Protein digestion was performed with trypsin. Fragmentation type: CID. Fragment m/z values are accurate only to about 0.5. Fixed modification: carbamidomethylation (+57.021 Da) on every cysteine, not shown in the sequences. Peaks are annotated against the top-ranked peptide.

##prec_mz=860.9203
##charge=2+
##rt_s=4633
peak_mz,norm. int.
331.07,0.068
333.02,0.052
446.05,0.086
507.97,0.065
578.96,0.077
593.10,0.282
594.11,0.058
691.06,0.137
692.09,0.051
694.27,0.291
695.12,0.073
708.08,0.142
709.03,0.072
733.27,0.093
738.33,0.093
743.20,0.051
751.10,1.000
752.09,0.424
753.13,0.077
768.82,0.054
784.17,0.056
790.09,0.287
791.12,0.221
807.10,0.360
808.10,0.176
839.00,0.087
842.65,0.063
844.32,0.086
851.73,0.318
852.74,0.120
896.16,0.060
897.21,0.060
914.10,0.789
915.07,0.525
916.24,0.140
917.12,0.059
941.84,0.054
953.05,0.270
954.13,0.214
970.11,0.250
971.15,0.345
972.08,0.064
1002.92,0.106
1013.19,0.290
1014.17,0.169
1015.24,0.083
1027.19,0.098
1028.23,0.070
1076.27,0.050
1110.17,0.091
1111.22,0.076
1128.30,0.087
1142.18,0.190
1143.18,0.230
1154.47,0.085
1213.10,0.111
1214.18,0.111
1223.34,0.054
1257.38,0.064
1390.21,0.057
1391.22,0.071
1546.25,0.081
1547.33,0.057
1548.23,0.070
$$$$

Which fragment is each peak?
331.07 -> y3 | 446.05 -> y4 | 593.10 -> y5 | 694.27 -> y6 | 751.10 -> y7 | 914.10 -> y8 | 1013.19 -> y9 | 1142.18 -> y10 | 1213.10 -> y11 | 507.97 -> b4 | 578.96 -> b5 | 708.08 -> b6 | 807.10 -> b7 | 970.11 -> b8 | 1027.19 -> b9 | 1128.30 -> b10 | 1390.21 -> b12 | 1546.25 -> b14 | 896.16 -> y8-H2O | 691.06 -> b6-NH3 | 790.09 -> b7-NH3 | 953.05 -> b8-NH3 | 1110.17 -> b10-H2O | 1257.38 -> b11-H2O | 333.02 -> a3 | 851.73 -> precursor-H2O++ | 594.11 -> y5 isotope | 692.09 -> b6-NH3 isotope | 695.12 -> y6 isotope | 709.03 -> b6 isotope | 752.09 -> y7 isotope | 808.10 -> b7 isotope | 915.07 -> y8 isotope | 1014.17 -> y9 isotope | 1028.23 -> b9 isotope | 1547.33 -> b14 isotope

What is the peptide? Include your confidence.
VFNFAEVYGTFDGVR
Match probability: 0.99
Runners-up: -

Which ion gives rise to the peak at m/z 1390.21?
It is b12 at m/z 1390.21: the first 12 residues (VFNFAEVYGTFD), charge 1+.